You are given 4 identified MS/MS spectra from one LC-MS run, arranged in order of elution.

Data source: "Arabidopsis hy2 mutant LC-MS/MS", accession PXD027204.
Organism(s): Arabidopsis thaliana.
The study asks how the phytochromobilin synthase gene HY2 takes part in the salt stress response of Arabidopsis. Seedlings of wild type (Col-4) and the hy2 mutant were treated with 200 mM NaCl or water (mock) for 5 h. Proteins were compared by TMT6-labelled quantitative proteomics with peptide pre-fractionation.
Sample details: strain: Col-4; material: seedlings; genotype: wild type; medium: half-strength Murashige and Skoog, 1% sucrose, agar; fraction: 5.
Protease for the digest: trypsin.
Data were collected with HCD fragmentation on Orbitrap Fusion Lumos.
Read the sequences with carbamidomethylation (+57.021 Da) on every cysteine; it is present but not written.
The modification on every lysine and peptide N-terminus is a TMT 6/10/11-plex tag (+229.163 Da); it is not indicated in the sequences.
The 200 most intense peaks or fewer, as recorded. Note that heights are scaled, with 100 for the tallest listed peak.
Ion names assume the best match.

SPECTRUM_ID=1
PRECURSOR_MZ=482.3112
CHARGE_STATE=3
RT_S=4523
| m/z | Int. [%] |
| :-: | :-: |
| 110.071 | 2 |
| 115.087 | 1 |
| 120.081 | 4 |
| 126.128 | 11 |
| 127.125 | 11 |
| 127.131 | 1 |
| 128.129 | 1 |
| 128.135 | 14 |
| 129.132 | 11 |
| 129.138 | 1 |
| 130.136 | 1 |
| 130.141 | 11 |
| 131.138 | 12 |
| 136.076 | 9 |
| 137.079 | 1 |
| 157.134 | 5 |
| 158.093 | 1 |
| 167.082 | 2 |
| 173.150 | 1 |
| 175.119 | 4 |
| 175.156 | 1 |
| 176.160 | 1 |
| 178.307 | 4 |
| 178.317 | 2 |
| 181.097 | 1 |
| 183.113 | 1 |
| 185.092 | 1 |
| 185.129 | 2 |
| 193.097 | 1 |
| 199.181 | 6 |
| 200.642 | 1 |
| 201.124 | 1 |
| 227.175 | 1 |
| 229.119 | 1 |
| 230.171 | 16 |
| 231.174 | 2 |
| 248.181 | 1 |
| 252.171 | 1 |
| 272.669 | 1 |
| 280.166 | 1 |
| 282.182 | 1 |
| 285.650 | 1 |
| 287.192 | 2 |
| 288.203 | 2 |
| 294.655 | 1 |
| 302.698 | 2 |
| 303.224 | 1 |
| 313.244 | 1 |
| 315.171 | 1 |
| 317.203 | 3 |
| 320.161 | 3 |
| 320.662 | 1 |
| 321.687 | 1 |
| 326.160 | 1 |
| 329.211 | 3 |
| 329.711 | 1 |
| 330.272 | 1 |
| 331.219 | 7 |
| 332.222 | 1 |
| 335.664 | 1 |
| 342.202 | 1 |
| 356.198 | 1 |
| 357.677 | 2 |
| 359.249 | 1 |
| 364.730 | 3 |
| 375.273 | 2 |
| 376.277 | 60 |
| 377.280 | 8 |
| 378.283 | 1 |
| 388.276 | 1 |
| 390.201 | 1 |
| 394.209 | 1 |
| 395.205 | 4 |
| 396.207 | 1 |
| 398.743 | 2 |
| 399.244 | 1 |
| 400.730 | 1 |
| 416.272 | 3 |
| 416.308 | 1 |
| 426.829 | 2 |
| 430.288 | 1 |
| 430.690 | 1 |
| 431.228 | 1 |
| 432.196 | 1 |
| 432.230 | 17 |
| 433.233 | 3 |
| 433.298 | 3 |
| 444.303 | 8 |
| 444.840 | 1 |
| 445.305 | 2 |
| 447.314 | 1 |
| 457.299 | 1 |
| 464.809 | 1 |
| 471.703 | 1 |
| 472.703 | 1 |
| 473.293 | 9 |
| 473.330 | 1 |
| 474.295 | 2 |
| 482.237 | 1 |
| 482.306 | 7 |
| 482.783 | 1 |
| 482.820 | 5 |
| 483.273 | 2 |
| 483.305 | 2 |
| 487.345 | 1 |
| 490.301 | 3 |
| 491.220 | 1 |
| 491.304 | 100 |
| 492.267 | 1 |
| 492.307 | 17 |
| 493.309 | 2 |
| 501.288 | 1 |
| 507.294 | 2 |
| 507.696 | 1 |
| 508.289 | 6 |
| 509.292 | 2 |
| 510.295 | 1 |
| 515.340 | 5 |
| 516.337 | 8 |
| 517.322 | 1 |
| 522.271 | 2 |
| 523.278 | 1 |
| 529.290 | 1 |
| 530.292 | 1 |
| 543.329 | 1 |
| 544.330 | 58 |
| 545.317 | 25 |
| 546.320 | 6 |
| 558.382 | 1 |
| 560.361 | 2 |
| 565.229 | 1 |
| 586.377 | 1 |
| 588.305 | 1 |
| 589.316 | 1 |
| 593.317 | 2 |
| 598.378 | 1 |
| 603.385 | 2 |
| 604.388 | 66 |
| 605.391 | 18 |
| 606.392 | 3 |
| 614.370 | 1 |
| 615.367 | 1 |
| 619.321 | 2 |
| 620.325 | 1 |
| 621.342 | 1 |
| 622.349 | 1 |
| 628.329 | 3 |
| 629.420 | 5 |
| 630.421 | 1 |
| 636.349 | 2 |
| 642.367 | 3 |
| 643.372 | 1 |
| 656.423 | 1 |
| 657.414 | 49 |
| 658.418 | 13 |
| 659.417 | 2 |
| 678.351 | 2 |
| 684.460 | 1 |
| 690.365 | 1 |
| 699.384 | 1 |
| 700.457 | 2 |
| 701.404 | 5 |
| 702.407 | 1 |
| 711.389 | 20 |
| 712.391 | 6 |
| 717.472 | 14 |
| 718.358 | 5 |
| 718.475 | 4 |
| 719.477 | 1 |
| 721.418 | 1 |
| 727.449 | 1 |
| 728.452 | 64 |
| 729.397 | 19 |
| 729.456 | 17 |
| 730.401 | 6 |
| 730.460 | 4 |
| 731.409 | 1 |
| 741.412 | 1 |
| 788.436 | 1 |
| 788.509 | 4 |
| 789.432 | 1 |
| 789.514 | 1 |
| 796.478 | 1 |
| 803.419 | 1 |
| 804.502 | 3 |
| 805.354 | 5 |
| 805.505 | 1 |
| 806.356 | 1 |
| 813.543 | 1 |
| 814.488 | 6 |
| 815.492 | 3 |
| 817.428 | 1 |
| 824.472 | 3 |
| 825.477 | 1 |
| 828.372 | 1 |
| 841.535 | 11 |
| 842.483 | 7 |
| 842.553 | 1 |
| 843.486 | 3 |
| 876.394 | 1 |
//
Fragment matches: 376.277 (y1 +K) | 491.304 (y2 +D) | 604.388 (y3 +I) | 302.698 (y3(2+)) | 717.472 (y4 +I) | 788.509 (y5 +A) | 317.203 (b1 +S) | 416.272 (b2 +V) | 473.293 (b3 +G) | 544.330 (b4 +A) | 657.414 (b5 +I) | 728.452 (b6 +A) | 841.535 (b7 +I) | 359.249 (y1-17) | 586.377 (y3-18) | 388.276 (a2) | 516.337 (a4) | 629.420 (a5) | 700.457 (a6) | 813.543 (a7) | 157.134 (int. AI-28) | 185.129 (int. AI) | 199.181 (int. II-28) | 201.124 (int. ID-28) | 227.175 (int. II) | 229.119 (int. ID) | 342.202 (int. IID) | 230.171 (whole tag) | 126.128 (tag reporter) | 127.125 (tag reporter) | 127.131 (tag reporter) | 128.129 (tag reporter) | 128.135 (tag reporter) | 129.132 (tag reporter) | 129.138 (tag reporter) | 130.136 (tag reporter) | 130.141 (tag reporter) | 131.138 (tag reporter) | 231.174 (whole tag isotope) | 377.280 (y1 isotope) | 378.283 (y1 2nd isotope) | 474.295 (b3 isotope) | 492.307 (y2 isotope) | 493.309 (y2 2nd isotope) | 605.391 (y3 isotope) | 606.392 (y3 2nd isotope) | 630.421 (a5 isotope) | 658.418 (b5 isotope) | 659.417 (b5 2nd isotope) | 718.475 (y4 isotope) | 719.477 (y4 2nd isotope) | 729.456 (b6 isotope) | 730.460 (b6 2nd isotope) | 789.514 (y5 isotope)
Proposed sequence: SVGAIAIIDK
Assignment confidence: 99%
Precursor error: +3.5 ppm
Cleavages seen: 9 of 9
Precursor neutral mass: 1443.912 Da

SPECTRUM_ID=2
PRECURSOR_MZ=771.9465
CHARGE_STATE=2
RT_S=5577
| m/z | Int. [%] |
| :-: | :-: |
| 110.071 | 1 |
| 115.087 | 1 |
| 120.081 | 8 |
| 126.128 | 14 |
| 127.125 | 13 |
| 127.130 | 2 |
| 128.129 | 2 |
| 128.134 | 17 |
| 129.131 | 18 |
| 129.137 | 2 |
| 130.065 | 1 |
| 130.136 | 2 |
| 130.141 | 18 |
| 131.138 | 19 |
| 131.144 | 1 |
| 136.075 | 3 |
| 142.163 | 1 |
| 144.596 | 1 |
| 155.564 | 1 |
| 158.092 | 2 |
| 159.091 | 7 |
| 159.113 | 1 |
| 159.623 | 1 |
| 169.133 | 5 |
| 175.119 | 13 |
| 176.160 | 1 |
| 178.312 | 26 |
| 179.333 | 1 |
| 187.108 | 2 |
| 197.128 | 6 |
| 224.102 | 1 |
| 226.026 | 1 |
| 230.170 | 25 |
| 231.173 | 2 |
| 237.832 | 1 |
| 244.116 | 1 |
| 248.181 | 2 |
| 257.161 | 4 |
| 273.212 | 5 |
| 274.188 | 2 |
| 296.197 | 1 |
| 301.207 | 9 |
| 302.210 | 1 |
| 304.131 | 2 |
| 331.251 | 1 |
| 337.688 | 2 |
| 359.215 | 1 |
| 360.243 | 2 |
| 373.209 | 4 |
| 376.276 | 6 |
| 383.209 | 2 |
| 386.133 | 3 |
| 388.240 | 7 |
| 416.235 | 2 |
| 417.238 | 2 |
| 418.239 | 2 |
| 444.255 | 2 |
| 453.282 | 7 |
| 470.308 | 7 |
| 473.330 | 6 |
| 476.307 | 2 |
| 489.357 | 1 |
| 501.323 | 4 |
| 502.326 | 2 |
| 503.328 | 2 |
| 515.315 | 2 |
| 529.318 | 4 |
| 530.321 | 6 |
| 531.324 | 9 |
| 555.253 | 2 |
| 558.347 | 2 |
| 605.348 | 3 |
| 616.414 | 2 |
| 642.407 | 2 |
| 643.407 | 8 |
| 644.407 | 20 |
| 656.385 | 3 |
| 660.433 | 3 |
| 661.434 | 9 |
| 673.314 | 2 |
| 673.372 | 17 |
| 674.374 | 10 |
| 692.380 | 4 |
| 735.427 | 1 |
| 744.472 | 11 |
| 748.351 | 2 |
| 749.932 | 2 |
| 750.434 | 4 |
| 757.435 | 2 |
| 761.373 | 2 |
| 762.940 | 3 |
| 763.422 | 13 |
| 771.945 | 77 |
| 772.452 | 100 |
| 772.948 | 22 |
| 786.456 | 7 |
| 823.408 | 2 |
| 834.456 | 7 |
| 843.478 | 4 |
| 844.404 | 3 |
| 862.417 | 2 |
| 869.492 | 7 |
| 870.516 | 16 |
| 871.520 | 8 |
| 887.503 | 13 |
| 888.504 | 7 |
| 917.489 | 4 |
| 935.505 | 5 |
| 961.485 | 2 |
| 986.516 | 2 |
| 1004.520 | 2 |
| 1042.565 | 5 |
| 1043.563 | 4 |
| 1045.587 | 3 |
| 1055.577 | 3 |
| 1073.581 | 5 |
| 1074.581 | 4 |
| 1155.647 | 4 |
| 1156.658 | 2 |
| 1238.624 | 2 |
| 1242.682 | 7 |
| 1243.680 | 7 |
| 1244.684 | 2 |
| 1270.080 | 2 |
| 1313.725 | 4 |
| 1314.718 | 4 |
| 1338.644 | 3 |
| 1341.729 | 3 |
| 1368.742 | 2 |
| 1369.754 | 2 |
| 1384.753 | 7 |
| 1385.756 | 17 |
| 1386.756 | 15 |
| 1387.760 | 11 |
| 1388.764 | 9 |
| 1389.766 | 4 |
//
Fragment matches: 175.119 (y1 +R) | 274.188 (y2 +V) | 470.308 (y4 +PV) | 656.385 (y5 +W) | 757.435 (y6 +T) | 870.516 (y7 +L) | 1042.565 (y9 +GD) | 1155.647 (y10 +L) | 1242.682 (y11 +S) | 301.207 (b1 +A) | 388.240 (b2 +S) | 501.323 (b3 +L) | 558.347 (b4 +G) | 673.372 (b5 +D) | 786.456 (b6 +L) | 887.503 (b7 +T) | 1073.581 (b8 +W) | 158.092 (y1-17) | 257.161 (y2-17) | 453.282 (y4-17) | 869.492 (b7-18) | 1055.577 (b8-18) | 273.212 (a1) | 360.243 (a2) | 473.330 (a3) | 1045.587 (a8) | 762.940 (precursor-18(2+)) | 771.945 (precursor(2+)) | 296.197 (int. PVV) | 383.209 (int. WPV) | 159.091 (imm W) | 230.170 (whole tag) | 126.128 (tag reporter) | 127.125 (tag reporter) | 127.130 (tag reporter) | 128.129 (tag reporter) | 128.134 (tag reporter) | 129.131 (tag reporter) | 129.137 (tag reporter) | 130.136 (tag reporter) | 130.141 (tag reporter) | 131.138 (tag reporter) | 131.144 (tag reporter) | 231.173 (whole tag isotope) | 302.210 (b1 isotope) | 502.326 (b3 isotope) | 503.328 (b3 2nd isotope) | 674.374 (b5 isotope) | 772.452 (precursor(2+) isotope) | 772.948 (precursor(2+) 2nd isotope) | 871.520 (y7 isotope) | 888.504 (b7 isotope) | 1043.563 (y9 isotope) | 1074.581 (b8 isotope) | 1156.658 (y10 isotope) | 1243.680 (y11 isotope) | 1244.684 (y11 2nd isotope)
Proposed sequence: ASLGDLTWPVVR
Assignment confidence: 99%
Precursor error: +1.0 ppm
Cleavages seen: 10 of 11
Precursor neutral mass: 1541.878 Da

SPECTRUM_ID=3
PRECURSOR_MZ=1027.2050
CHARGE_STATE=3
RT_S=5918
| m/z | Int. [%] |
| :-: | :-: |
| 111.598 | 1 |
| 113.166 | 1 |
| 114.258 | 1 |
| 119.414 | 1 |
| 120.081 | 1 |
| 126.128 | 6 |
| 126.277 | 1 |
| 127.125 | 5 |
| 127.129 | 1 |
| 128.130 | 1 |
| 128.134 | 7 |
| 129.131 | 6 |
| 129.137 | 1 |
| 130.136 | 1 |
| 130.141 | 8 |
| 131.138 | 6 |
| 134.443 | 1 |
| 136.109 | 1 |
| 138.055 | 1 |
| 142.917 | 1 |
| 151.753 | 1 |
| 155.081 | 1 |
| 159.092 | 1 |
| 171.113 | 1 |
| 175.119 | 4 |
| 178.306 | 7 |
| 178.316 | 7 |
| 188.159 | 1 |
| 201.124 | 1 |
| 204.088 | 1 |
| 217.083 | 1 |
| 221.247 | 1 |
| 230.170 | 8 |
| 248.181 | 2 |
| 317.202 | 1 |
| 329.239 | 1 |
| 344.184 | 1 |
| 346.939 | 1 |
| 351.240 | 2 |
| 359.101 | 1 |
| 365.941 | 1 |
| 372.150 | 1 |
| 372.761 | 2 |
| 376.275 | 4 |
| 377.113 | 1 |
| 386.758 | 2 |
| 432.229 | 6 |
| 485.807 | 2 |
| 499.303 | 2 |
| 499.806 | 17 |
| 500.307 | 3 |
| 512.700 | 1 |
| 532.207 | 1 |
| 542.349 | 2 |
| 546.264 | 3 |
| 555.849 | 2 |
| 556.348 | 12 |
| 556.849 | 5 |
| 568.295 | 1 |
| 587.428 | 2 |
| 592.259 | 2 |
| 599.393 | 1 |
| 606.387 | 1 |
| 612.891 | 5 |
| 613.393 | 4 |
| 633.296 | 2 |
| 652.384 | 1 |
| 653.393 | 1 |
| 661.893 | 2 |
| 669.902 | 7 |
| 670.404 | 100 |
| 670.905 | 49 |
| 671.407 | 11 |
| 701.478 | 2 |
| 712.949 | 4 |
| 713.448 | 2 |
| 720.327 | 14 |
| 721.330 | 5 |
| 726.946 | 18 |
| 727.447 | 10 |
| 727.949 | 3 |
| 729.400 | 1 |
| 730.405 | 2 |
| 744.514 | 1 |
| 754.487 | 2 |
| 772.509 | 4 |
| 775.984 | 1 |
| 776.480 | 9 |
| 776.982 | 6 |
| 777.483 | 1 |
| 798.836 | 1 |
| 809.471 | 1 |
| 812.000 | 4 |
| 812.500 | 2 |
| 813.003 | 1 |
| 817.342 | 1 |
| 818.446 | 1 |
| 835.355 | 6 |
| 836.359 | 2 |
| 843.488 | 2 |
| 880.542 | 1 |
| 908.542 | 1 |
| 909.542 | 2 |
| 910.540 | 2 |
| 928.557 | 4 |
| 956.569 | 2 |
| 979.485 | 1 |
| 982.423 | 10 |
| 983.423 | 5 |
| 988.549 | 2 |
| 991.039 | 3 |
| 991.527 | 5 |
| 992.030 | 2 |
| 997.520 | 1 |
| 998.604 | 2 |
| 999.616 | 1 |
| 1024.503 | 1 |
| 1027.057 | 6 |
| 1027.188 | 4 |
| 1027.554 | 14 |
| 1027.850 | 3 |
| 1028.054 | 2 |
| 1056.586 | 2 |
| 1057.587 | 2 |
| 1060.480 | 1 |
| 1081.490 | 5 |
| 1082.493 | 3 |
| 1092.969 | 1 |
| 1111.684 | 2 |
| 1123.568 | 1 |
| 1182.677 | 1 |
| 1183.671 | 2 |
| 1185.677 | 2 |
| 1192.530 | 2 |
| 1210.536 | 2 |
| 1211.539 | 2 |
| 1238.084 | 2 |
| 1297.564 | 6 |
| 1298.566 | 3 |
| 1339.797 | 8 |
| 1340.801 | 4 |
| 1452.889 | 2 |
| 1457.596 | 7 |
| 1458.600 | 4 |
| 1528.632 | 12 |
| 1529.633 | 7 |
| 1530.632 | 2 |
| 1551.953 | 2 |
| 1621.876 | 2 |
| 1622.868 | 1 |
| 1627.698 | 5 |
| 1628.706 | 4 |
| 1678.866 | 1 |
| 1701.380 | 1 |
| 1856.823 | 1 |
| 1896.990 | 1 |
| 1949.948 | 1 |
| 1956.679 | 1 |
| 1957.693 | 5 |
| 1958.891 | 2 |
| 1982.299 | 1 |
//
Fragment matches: 175.119 (y1 +R) | 546.264 (y6) | 633.296 (y7 +S) | 720.327 (y8 +S) | 835.355 (y9 +D) | 982.423 (y10 +F) | 1081.490 (y11 +V) | 1210.536 (y12 +E) | 1297.564 (y13 +S) | 1457.596 (y14 +C) | 1528.632 (y15 +A) | 1627.698 (y16 +V) | 587.428 (b1 +K) | 701.478 (b2 +N) | 351.240 (b2(2+)) | 772.509 (b3 +A) | 386.758 (b3(2+)) | 998.604 (b5 +PE) | 499.806 (b5(2+)) | 1111.684 (b6 +L) | 556.348 (b6(2+)) | 612.891 (b7(2+) +L) | 1339.797 (b8 +D) | 670.404 (b8(2+)) | 1452.889 (b9 +I) | 726.946 (b9(2+)) | 1551.953 (b10 +V) | 776.480 (b10(2+)) | 812.000 (b11(2+) +A) | 817.342 (y9-18) | 1192.530 (y12-18) | 1238.084 (y24-18(2+)) | 661.893 (b8-17(2+)) | 991.039 (b14-18(2+)) | 744.514 (a3) | 171.113 (int. VA) | 217.083 (int. SE) | 359.101 (int. CSE-18) | 377.113 (int. CSE) | 568.295 (int. PELLD) | 120.081 (imm F) | 230.170 (whole tag) | 126.128 (tag reporter) | 127.125 (tag reporter) | 127.129 (tag reporter) | 128.130 (tag reporter) | 128.134 (tag reporter) | 129.131 (tag reporter) | 129.137 (tag reporter) | 130.136 (tag reporter) | 130.141 (tag reporter) | 131.138 (tag reporter) | 500.307 (b5(2+) isotope) | 556.849 (b6(2+) isotope) | 613.393 (b7(2+) isotope) | 670.905 (b8(2+) isotope) | 671.407 (b8(2+) 2nd isotope) | 721.330 (y8 isotope) | 727.447 (b9(2+) isotope) | 727.949 (b9(2+) 2nd isotope) | 776.982 (b10(2+) isotope) | 777.483 (b10(2+) 2nd isotope) | 812.500 (b11(2+) isotope) | 813.003 (b11(2+) 2nd isotope) | 836.359 (y9 isotope) | 983.423 (y10 isotope) | 999.616 (b5 isotope) | 1082.493 (y11 isotope) | 1211.539 (y12 isotope) | 1298.566 (y13 isotope) | 1340.801 (b8 isotope) | 1458.600 (y14 isotope) | 1529.633 (y15 isotope) | 1530.632 (y15 2nd isotope) | 1628.706 (y16 isotope)
Proposed sequence: KNAPELLDIVACSEVFDSSGGGAER
Assignment confidence: 90%
Precursor error: +7.6 ppm
Cleavages seen: 19 of 24
Precursor neutral mass: 3078.593 Da

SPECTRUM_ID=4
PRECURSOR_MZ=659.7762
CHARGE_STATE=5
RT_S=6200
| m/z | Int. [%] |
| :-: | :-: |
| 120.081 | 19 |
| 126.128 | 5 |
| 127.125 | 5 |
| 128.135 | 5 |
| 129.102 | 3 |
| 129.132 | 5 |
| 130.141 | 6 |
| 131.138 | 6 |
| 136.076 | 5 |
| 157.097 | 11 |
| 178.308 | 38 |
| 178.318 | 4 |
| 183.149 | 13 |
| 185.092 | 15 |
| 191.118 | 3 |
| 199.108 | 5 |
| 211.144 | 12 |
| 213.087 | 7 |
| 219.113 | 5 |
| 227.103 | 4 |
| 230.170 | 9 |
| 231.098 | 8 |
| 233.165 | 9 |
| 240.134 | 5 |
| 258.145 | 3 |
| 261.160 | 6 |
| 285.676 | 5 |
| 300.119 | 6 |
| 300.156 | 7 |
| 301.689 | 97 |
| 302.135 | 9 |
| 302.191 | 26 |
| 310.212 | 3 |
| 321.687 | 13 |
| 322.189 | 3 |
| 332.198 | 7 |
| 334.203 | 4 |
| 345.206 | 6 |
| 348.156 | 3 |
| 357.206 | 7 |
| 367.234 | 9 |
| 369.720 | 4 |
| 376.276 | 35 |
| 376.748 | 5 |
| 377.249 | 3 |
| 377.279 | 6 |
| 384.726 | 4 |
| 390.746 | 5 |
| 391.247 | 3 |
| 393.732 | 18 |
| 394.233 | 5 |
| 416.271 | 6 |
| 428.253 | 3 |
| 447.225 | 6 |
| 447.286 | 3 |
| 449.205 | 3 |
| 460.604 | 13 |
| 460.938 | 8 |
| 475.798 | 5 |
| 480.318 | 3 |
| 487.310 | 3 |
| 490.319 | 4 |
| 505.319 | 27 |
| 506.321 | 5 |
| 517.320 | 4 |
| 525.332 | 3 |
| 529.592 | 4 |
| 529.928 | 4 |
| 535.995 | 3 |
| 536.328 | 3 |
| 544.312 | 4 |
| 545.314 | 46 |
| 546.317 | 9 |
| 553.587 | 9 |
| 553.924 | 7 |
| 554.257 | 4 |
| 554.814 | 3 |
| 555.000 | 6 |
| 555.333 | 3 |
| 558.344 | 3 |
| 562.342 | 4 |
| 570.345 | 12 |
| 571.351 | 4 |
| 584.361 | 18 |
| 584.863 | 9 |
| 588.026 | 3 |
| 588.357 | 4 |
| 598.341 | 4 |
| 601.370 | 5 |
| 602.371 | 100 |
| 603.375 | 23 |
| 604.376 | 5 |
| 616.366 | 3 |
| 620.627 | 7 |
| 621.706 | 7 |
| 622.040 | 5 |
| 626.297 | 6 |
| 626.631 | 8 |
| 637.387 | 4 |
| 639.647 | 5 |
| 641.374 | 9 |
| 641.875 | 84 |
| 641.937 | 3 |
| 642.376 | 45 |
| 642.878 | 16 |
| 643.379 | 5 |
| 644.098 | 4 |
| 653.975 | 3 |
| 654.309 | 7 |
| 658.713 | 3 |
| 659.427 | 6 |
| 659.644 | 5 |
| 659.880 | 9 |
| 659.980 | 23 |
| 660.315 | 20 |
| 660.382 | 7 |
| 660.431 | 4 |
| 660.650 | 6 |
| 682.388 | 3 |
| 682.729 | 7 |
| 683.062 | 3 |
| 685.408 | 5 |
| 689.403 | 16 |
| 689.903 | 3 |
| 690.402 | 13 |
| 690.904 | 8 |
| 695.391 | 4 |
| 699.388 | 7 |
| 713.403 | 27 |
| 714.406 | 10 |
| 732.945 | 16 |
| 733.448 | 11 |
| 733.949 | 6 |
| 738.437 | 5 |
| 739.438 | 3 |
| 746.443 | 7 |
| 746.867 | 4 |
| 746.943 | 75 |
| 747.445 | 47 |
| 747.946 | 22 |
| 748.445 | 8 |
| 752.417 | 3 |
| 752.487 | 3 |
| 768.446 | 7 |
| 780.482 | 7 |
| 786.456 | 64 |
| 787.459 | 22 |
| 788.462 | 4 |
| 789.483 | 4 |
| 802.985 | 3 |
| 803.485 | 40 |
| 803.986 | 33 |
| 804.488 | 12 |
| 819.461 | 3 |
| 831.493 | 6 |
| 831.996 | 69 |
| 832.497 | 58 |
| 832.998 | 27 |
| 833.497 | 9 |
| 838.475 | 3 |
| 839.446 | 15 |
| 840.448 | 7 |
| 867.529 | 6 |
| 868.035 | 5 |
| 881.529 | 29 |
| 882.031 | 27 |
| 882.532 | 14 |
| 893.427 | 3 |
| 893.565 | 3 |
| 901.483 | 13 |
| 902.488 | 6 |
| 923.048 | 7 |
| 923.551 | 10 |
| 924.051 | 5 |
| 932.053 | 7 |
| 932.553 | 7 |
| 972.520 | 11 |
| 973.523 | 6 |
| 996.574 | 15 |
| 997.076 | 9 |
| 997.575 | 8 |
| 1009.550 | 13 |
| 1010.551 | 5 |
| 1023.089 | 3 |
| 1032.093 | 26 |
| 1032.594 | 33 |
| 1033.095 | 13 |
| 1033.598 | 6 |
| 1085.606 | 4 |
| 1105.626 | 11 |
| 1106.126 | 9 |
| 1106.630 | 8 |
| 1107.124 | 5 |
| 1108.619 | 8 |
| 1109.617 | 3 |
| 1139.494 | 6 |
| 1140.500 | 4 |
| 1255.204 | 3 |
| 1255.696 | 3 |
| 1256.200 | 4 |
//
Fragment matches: 376.276 (y1 +K) | 505.319 (y2 +E) | 602.371 (y3 +P) | 301.689 (y3(2+)) | 689.403 (y4 +S) | 345.206 (y4(2+)) | 786.456 (y5 +P) | 393.732 (y5(2+)) | 901.483 (y6 +D) | 972.520 (y7 +A) | 1085.606 (y8 +L) | 416.271 (b2 +SV) | 545.314 (b3 +E) | 713.403 (b5 +PA) | 584.361 (b7(2+) +PK) | 641.875 (b8(2+) +D) | 746.943 (b10(2+) +PI) | 803.485 (b11(2+) +L) | 831.996 (b12(2+) +G) | 881.529 (b13(2+) +V) | 932.053 (b14(2+) +T) | 996.574 (b15(2+) +E) | 1032.093 (b16(2+) +A) | 1105.626 (b17(2+) +F) | 1255.204 (b20(2+) +LAD) | 487.310 (y2-18) | 768.446 (y5-18) | 384.726 (y5-18(2+)) | 695.391 (b5-18) | 738.437 (b10-17(2+)) | 923.048 (b14-18(2+)) | 1023.089 (b16-18(2+)) | 517.320 (a3) | 685.408 (a5) | 129.102 (int. GV-28) | 157.097 (int. GV) | 183.149 (int. PI-28) | 185.092 (int. PS) | 191.118 (int. AF-28) | 199.108 (int. EP-28) | 211.144 (int. PI) | 213.087 (int. DP) | 219.113 (int. AF) | 227.103 (int. EP) | 231.098 (int. TE) | 233.165 (int. FL-28) | 240.134 (int. GVT-18) | 258.145 (int. GVT) | 261.160 (int. FL) | 300.119 (int. DPS) | 300.156 (int. LAD) | 302.135 (int. TEA) | 332.198 (int. AFL) | 348.156 (int. EAF) | 447.225 (int. FLAD) | 449.205 (int. TEAF) | 480.318 (int. PILGV) | 570.345 (int. PKD) | 780.482 (int. PKDPI) | 893.565 (int. PKDPIL) | 120.081 (imm F) | 230.170 (whole tag) | 126.128 (tag reporter) | 127.125 (tag reporter) | 128.135 (tag reporter) | 129.132 (tag reporter) | 130.141 (tag reporter) | 131.138 (tag reporter) | 302.191 (y3(2+) isotope) | 377.279 (y1 isotope) | 394.233 (y5(2+) isotope) | 506.321 (y2 isotope) | 546.317 (b3 isotope) | 571.351 (int. PKD isotope) | 584.863 (b7(2+) isotope) | 603.375 (y3 isotope) | 604.376 (y3 2nd isotope) | 642.376 (b8(2+) isotope) | 642.878 (b8(2+) 2nd isotope) | 643.379 (b8(2+) 3rd isotope) | 690.402 (y4 isotope) | 714.406 (b5 isotope) | 747.445 (b10(2+) isotope) | 747.946 (b10(2+) 2nd isotope) | 748.445 (b10(2+) 3rd isotope) | 787.459 (y5 isotope) | 788.462 (y5 2nd isotope) | 803.986 (b11(2+) isotope) | 804.488 (b11(2+) 2nd isotope) | 832.497 (b12(2+) isotope) | 832.998 (b12(2+) 2nd isotope) | 833.497 (b12(2+) 3rd isotope) | 882.031 (b13(2+) isotope) | 882.532 (b13(2+) 2nd isotope) | 902.488 (y6 isotope) | 923.551 (b14-18(2+) isotope) | 924.051 (b14-18(2+) 2nd isotope) | 932.553 (b14(2+) isotope) | 973.523 (y7 isotope) | 997.076 (b15(2+) isotope) | 997.575 (b15(2+) 2nd isotope) | 1032.594 (b16(2+) isotope) | 1033.095 (b16(2+) 2nd isotope) | 1033.598 (b16(2+) 3rd isotope) | 1106.126 (b17(2+) isotope) | 1106.630 (b17(2+) 2nd isotope) | 1107.124 (b17(2+) 3rd isotope) | 1255.696 (b20(2+) isotope) | 1256.200 (b20(2+) 2nd isotope)
Proposed sequence: SVEPAPKDPILGVTEAFLADPSPEK
Assignment confidence: 99%
Precursor error: +2.4 ppm
Cleavages seen: 20 of 24
Precursor neutral mass: 3293.845 Da